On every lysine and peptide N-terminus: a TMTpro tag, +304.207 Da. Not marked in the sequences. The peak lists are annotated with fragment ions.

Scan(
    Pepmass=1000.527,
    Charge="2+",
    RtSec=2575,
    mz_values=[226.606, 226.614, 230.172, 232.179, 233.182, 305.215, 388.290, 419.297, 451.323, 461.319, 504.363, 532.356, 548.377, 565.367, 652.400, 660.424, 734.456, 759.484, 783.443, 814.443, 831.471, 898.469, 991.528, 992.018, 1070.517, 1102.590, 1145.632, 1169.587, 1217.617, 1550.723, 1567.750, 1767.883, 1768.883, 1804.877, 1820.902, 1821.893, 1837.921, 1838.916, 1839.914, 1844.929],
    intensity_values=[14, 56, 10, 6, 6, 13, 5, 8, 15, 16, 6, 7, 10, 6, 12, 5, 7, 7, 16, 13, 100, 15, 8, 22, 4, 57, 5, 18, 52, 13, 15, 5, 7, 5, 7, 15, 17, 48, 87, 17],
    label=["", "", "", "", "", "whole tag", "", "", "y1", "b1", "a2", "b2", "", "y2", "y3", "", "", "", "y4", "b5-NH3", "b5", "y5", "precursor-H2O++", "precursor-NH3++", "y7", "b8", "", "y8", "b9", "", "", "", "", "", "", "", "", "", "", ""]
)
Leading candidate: RAPSDVGDDMSNK - high
Molecular formula: C70[13C]14H140N20[15N]4O29S
Explained intensity: 50%
Bond coverage: 9 of 12
From protein: Syndecan-4 (Sdc4, O35988)
Residues: 116-128
Organism: Mus musculus
Observed mass: 1999.039 Da
Order not fixed by the main ion series: P3-D5, G7-D8

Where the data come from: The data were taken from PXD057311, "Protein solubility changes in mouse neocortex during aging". The sample comes from Mus musculus. Recorded for this sample: run type: fraction series; material: neocortex; fraction: basic pH fraction 54. Peptides were generated by digestion with trypsin. Run on Orbitrap Exploris 480, fragmented with HCD.